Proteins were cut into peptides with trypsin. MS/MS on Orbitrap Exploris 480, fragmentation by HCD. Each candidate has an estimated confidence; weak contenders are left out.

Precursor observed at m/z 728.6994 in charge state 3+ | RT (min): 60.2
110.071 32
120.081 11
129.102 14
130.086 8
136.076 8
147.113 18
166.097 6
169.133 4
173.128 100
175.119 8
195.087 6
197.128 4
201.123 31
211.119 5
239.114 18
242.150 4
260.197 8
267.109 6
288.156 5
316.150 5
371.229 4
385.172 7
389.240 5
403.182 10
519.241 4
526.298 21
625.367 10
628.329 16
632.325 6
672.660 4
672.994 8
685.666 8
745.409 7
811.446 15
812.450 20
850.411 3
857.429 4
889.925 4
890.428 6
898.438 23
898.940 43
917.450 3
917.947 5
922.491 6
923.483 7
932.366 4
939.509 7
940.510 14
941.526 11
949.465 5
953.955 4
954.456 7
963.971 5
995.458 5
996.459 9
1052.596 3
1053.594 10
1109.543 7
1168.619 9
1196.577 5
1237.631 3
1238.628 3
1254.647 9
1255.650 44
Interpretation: GFDTGHSETPITPVIIGDEAK (85%)
Chemical formula: C96H150N24O34; Calculated monoisotopic mass: 2183.0746 Da; Error: +0.8 ppm; Intensity explained: 21%; Backbone bonds with an ion: 6 of 20; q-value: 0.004; Cleavage: one end was not made by the enzyme
Ion assignments: 110.07 [Imm-H], 201.12 [y2-NH3], 147.11 [y1], 129.10 [y1-H2O], 941.53 [y9], 120.08 [Imm-F], 130.09 [y1-NH3], 745.41 [y7], 632.33 [y6], 932.37 [b9], 519.24 [y5]